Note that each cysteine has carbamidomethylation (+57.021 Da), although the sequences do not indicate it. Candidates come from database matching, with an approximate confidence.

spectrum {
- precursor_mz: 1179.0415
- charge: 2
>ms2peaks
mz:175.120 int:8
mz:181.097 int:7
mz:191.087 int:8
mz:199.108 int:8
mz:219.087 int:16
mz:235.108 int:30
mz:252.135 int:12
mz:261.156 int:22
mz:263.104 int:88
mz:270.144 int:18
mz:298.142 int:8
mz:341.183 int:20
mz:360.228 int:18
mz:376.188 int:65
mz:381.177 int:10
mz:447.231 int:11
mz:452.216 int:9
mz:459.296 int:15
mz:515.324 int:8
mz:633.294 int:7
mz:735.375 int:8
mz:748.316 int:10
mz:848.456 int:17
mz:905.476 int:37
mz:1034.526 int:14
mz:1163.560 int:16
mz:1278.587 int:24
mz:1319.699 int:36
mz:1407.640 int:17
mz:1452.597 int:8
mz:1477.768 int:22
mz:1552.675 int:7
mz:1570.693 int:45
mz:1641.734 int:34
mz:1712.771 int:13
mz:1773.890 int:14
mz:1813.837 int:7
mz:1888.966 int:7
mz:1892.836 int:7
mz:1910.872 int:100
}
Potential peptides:
- DFLAPTAAYEDEEGPYEVVNK (high)
PTMs: none; Calculated mass: 2356.0747 Da; Precursor error: -2.6 ppm; Share of listed intensity explained: 78%; Cleavages seen: 16 of 20; Protein match: Homogentisate 1,2-dioxygenase (hmgA, A0ABY3ZBT3); Residues: 235-255; Organism: Streptomyces rimosus; Precursor neutral mass: 2356.068 Da; Order taken from the database: D1-F2, P15-E17, N20-K21
Peak identities: y17 = 1910.872; b2 = 263.104; b3 = 376.188; y13 = 1570.693; y8 = 905.476; y14 = 1641.734; a2 = 235.108; y11 = 1278.587; y2 = 261.156; int APTA = 341.183; y3 = 360.228; int APT = 270.144; y7 = 848.456; y12 = 1407.640; y10 = 1163.560; y4 = 459.296; y9 = 1034.526; y15 = 1712.771; int APT-H2O = 252.135; b4 = 447.231; int PT = 199.108; int PT-H2O = 181.097; int PTAAYE = 633.294; y16 = 1813.837; y13-H2O = 1552.675

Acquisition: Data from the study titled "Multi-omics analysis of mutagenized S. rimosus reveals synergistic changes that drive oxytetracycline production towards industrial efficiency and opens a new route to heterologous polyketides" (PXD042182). Organism(s): Streptomyces rimosus subsp. rimosus. Conditions of this sample: material: cells. Enzyme used for proteolysis: trypsin. Acquisition instrument: Q Exactive HF. Charge deconvolution was applied to those fragments whose charge was readable.